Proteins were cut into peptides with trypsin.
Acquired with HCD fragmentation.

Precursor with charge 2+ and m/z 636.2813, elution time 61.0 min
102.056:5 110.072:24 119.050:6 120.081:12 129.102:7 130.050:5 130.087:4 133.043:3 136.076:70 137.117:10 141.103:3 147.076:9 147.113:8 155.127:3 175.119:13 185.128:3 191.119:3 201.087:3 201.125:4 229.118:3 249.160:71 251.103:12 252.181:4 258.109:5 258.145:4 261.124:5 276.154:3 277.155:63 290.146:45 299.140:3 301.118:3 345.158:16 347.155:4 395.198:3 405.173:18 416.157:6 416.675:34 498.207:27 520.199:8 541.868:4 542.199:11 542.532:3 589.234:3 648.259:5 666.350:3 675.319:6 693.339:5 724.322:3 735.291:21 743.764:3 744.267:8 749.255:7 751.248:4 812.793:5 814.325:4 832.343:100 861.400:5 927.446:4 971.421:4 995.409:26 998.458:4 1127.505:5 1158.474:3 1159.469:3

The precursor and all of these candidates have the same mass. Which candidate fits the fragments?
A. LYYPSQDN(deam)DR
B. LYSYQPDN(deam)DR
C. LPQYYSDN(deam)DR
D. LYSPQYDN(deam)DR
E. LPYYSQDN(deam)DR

The answer is A, LYYPSQDN(deam)DR. For the b and y ions, the match counts are 12 for A, 8 for B, 5 for C, 8 for D and 7 for E.

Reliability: 0.99
Assignments:
y7 832.343
a2 249.160
Y immonium 136.076
b2 277.155
y2 290.146
y7²⁺ 416.675
y8²⁺ 498.207
y8 995.409
y6 735.291
y3 405.173
y1 175.119
y4 520.199
y5 648.259
int YP 261.124
y7-H2O 814.325
y9+i 1159.469
y9 1158.474